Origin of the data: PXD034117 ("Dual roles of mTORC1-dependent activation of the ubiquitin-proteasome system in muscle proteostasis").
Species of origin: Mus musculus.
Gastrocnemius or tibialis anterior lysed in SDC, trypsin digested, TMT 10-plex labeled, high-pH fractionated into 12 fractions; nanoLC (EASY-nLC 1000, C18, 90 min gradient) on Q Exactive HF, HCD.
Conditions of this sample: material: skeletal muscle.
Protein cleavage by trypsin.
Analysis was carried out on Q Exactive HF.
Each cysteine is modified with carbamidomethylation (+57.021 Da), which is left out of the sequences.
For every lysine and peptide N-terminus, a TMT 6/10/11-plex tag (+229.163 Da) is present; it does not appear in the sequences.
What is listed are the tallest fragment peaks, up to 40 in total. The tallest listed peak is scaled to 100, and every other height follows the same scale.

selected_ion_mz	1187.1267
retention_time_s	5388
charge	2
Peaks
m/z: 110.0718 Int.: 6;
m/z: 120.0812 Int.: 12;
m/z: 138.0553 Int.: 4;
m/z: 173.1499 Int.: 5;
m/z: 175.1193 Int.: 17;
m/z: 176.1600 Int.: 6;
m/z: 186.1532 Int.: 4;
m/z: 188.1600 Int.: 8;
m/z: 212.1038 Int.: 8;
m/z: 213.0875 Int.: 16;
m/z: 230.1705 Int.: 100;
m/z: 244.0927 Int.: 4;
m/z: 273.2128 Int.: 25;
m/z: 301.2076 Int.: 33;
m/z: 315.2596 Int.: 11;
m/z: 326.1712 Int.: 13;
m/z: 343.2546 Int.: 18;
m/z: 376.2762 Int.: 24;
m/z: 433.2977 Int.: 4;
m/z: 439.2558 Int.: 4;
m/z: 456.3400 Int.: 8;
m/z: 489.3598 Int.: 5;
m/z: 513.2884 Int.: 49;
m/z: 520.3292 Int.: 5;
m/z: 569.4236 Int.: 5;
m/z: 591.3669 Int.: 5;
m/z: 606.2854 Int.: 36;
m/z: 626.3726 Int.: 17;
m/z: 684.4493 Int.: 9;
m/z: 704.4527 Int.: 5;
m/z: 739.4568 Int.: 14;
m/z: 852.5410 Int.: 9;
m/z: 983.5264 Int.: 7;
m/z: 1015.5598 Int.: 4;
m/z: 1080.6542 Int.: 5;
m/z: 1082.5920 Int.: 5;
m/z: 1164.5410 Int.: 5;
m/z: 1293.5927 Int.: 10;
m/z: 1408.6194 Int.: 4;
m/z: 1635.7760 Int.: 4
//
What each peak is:
y1 175.1193
y5 606.2854
y11 1164.5410
y12 1293.5927
y13 1408.6194
b1 301.2076
b3 513.2884
b4 626.3726
b5 739.4568
b6 852.5410
b8 1080.6542
a1 273.2128
PD internal 213.0875
NE internal 244.0927
PDI internal 326.1712
PDII internal 439.2558
tag ion 230.1705
Match: APDIILLDEATSALDTSNER - near certain
Elemental formula: C98[13C]4H170N25[15N]O38
Monoisotopic mass: 2372.2274 Da
Bonds covered: 10 of 19
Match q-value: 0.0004
Protein match: ATP-binding cassette sub-family B member 6 (Abcb6, Q9DC29)
Location: 744-763
Taxon: Mus musculus
Observed mass: 2372.239 Da
Order not fixed by the main ion series: P2-D3, A10-D15, T16-E19